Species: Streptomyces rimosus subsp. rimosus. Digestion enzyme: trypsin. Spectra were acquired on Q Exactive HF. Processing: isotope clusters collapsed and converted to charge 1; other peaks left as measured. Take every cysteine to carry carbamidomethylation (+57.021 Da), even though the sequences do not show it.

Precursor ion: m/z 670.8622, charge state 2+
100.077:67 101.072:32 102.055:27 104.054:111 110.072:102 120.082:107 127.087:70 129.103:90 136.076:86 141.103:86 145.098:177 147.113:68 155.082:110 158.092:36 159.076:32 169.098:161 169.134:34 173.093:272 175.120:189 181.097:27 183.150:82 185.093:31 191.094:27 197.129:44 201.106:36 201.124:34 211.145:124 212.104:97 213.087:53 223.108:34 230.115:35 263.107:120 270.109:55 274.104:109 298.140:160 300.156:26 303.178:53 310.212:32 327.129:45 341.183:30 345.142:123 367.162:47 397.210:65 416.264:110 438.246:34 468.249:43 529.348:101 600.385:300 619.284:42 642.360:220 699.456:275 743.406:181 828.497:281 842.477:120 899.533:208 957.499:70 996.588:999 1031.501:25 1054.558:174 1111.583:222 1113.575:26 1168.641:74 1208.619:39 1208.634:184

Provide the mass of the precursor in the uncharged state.
Applying (m/z − 1.00728) × 2 yields 1339.710 Da.

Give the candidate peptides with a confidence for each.
ATGDPAEVALIQR, probability 0.99

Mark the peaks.
175.120,y1
303.178,y2
416.264,y3
529.348,y4
600.385,y5
699.456,y6
828.497,y7
899.533,y8
996.588,y9
1168.641,y11
173.093,b2
230.115,b3
345.142,b4
158.092,y1-17
155.082,b2-18
212.104,b3-18
327.129,b4-18
145.098,a2
141.103,internal-PA-28
159.076,internal-TG
169.098,internal-PA
185.093,internal-DP-28
213.087,internal-DP
270.109,internal-GDP
274.104,internal-TGD
298.140,internal-PAE
300.156,internal-AEV
397.210,internal-PAEV
468.249,internal-PAEVA
101.072,Q immonium
102.055,E immonium